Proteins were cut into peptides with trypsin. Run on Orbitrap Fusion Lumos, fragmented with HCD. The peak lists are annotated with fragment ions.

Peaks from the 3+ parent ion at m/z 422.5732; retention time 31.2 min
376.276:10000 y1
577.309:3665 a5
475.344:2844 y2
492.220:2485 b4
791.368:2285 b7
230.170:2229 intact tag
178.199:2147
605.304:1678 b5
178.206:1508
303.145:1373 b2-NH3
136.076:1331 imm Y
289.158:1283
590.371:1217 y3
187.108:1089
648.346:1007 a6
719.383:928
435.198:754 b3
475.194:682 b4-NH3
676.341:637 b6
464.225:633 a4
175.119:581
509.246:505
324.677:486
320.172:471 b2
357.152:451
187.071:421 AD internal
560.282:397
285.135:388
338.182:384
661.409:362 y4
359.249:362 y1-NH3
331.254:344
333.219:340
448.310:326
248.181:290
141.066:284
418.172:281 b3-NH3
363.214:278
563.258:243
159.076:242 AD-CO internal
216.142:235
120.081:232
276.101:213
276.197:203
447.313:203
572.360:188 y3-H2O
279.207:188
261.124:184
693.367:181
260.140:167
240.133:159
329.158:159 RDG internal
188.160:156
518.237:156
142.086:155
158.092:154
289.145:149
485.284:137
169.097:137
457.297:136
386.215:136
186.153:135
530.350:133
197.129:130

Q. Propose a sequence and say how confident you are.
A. {"YRDGIADVK[+229.1629]": "high"}

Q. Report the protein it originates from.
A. Protein SGT1 homolog (Sugt1, Q9CX34), residues 61 to 69.